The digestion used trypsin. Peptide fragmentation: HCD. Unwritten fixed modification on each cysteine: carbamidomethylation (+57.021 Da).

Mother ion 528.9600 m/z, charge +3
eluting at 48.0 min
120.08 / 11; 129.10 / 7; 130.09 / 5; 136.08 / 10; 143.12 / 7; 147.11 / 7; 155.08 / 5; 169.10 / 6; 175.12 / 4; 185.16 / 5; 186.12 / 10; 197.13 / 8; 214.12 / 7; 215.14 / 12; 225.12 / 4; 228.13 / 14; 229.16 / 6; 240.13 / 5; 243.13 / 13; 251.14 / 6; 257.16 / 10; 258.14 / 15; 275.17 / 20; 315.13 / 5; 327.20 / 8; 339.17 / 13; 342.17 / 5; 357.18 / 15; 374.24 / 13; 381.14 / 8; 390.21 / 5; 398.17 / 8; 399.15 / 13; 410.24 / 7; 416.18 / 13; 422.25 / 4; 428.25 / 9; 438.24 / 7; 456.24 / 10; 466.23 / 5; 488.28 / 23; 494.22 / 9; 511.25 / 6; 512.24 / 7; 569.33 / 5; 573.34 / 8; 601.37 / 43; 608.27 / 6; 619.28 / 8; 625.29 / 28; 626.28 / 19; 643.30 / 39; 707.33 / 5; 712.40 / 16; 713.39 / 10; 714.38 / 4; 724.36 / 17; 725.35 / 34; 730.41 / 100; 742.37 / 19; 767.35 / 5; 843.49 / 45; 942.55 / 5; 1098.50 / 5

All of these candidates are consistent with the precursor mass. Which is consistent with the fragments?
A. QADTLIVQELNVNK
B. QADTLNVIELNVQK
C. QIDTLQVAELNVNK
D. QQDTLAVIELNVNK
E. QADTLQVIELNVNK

B. Matched fragment ions of the b and y series: 3 for A, 13 for B, 2 for C, 1 for D and 3 for E.

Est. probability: 90%
Explained peaks: y1-18 129.10 | y1-17 130.09 | y1 147.11 | NV-28 internal 186.12 | TL-18 internal 197.13 | NV internal 214.12 | TL internal 215.14 | IE-18 internal 225.12 | LN internal 228.13 | IE internal 243.13 | y2-18 257.16 | y2-17 258.14 | y2 275.17 | b3 315.13 | LNV internal 327.20 | ELN-18 internal 339.17 | ELN internal 357.18 | y3 374.24 | b4-18 398.17 | b4-17 399.15 | b4 416.18 | y7^2+ 422.25 | TLNV internal 428.25 | NVIE internal 456.24 | y4 488.28 | b5-18 511.25 | b5-17 512.24 | y5 601.37 | b6-18 625.29 | b6-17 626.28 | b6 643.30 | y6-18 712.40 | b7-18 724.36 | b7-17 725.35 | y6 730.41 | b7 742.37 | y7 843.49 | y8 942.55